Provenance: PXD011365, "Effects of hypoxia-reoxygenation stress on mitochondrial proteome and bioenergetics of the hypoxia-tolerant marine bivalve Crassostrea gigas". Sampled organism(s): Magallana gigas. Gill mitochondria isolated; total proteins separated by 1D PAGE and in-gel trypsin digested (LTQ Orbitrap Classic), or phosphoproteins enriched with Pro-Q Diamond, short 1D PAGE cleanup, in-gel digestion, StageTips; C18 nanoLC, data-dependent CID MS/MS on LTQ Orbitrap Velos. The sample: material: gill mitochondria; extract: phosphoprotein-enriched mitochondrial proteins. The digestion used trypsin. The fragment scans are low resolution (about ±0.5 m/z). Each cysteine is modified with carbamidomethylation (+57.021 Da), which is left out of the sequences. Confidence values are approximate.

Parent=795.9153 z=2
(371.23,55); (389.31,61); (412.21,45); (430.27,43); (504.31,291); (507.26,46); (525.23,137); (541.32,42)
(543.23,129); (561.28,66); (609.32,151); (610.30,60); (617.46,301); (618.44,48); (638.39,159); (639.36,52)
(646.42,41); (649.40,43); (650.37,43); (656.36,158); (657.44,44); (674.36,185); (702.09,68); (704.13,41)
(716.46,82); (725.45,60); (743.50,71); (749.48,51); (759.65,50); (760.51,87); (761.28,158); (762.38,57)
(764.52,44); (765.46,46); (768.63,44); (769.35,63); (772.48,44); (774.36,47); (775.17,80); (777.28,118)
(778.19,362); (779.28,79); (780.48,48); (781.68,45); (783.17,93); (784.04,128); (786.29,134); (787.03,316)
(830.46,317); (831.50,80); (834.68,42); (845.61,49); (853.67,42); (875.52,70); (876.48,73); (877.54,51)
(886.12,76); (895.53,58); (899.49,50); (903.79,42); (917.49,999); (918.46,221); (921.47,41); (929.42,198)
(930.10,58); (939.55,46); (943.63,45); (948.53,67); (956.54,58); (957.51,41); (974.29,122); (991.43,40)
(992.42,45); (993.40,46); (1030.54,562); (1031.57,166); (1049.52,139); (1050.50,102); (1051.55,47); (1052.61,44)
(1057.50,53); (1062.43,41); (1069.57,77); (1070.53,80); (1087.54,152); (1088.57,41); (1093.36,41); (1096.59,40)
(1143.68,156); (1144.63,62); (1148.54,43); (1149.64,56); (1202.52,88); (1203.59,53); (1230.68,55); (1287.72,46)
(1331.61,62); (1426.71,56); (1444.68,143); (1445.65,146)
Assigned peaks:
  371.23 y3-H2O
  389.31 y3
  504.31 y4
  543.23 b6-H2O
  561.28 b6
  617.46 y5
  618.44 y5+i
  656.36 b7-H2O
  657.44 b7-H2O+i
  674.36 b7
  716.46 y6
  761.28 b8
  762.38 b8+i
  787.03 parent-H2O(2+)
  830.46 y7
  831.50 y7+i
  875.52 b9
  899.49 y8-H2O
  917.49 y8
  918.46 y8+i
  956.54 b10-H2O
  1030.54 y9
  1031.57 y9+i
  1069.57 b11-H2O
  1070.53 b11-NH3
  1087.54 b11
  1088.57 b11+i
  1143.68 y10
  1144.63 y10+i
  1202.52 b12
  1203.59 b12+i
  1230.68 y11
  1287.72 y12
  1331.61 b13
  1426.71 b14-H2O
  1444.68 b14
  1445.65 b14+i
Peptide: STDGSLLSNVLDEIK
Probability correct: 99%
Molecular formula: C67H115N17O27; Theoretical neutral mass: 1589.8148 Da; Precursor error: +0.8 ppm; Bonds covered: 12 of 14; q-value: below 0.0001; Observed mass: 1589.816 Da